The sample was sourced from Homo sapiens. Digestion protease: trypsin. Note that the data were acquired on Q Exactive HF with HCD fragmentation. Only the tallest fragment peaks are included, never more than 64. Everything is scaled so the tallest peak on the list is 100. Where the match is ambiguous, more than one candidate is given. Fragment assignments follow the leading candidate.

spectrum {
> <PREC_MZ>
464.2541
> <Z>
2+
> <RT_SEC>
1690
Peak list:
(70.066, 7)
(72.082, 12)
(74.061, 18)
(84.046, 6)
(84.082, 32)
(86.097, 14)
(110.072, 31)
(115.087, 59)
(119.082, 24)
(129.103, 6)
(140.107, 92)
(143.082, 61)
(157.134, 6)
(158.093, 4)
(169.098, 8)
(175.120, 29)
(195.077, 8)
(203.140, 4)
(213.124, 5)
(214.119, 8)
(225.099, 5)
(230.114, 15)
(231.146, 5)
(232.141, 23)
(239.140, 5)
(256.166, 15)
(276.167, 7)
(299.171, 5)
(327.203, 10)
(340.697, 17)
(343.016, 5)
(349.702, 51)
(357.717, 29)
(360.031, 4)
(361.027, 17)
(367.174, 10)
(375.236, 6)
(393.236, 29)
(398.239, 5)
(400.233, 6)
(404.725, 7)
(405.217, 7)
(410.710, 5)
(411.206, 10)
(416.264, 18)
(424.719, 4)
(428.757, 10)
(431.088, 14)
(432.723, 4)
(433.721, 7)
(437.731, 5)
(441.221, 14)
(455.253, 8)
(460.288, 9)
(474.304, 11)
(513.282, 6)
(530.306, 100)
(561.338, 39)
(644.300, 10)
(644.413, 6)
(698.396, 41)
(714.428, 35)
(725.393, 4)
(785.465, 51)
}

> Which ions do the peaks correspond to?
175.120 is y1 +R, 375.236 is y3 +LS, 474.304 is y4 +V, 561.338 is y5 +S, 698.396 is y6 +H, 349.702 is y6²⁺, 230.114 is b2 +TQ, 367.174 is b3 +H, 158.093 is y1-NH3, 340.697 is y6-H2O²⁺, 404.725 is y7-H2O²⁺, 405.217 is y7-NH3²⁺, 74.061 is a1, 455.253 is prec-H2O²⁺, 72.082 is Imm-V, 84.046 is Imm-Q-NH3, 86.097 is Imm-L/I, 110.072 is Imm-H

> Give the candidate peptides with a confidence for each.
#1 TQHSVLSR [98%]

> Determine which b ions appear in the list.
b2 and b3.